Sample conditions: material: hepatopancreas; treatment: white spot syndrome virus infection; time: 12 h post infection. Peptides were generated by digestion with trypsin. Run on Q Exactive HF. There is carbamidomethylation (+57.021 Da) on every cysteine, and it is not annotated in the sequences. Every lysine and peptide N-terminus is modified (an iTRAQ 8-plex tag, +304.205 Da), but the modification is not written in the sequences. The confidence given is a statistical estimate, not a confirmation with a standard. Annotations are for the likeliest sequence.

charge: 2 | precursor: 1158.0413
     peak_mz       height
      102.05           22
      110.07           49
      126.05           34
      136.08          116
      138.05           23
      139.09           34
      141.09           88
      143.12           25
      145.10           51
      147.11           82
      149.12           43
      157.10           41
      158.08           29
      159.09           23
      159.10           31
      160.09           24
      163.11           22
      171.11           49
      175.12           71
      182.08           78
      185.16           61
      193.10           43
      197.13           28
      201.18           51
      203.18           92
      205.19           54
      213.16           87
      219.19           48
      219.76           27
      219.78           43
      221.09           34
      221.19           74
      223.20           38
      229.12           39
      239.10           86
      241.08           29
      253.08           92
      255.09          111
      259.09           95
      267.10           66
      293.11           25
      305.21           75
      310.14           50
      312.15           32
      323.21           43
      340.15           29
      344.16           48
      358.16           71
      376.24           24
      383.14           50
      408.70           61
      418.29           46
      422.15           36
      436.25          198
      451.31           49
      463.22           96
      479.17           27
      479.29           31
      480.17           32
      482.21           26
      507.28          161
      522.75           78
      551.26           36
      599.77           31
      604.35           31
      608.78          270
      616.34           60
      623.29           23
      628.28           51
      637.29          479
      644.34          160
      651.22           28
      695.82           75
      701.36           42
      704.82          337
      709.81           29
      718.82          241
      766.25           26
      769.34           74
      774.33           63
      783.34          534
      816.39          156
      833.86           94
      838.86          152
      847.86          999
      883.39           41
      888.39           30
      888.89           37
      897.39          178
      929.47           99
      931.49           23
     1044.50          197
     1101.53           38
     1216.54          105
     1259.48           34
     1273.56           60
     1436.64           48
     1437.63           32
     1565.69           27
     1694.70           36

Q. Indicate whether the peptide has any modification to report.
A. No, there is none to report.

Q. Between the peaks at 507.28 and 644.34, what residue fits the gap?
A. Measured gap 137.06 versus residue mass 137.06: a match to histidine (H).

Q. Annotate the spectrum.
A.
mz,ion
182.08,y1
239.10,y2
310.14,y3
436.25,b1
507.28,b2
644.34,b3
701.36,b4
816.39,b5
929.47,b6
1044.50,b7
1101.53,b8
1216.54,b9
608.78,b9 2+
1273.56,b10
637.29,b10 2+
1436.64,b11
718.82,b11 2+
1565.69,b12
783.34,b12 2+
1694.70,b13
847.86,b13 2+
897.39,b14 2+
221.09,y2-H2O
599.77,b9-H2O 2+
628.28,b10-H2O 2+
709.81,b11-H2O 2+
774.33,b12-H2O 2+
838.86,b13-H2O 2+
888.39,b14-H2O 2+
479.29,a2
616.34,a3
143.12,int. VA-CO
171.11,int. VA
185.16,int. VI-CO
213.16,int. VI
229.12,int. DL
241.08,int. EE-H2O
259.09,int. EE
293.11,int. YE
340.15,int. EEV-H2O
358.16,int. EEV
422.15,int. YEE
479.17,int. GYEE
102.05,immonium E
110.07,immonium H
136.08,immonium Y
888.89,b14-H2O 2+ M+1

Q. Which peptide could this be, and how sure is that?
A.
#1 MAHGDLDGDGYEEVIVAGY, confident, 99%

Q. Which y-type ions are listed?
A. y1, y2 and y3.

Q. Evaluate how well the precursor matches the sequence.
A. Theory gives m/z 1158.0438; the error is then -2.2 ppm.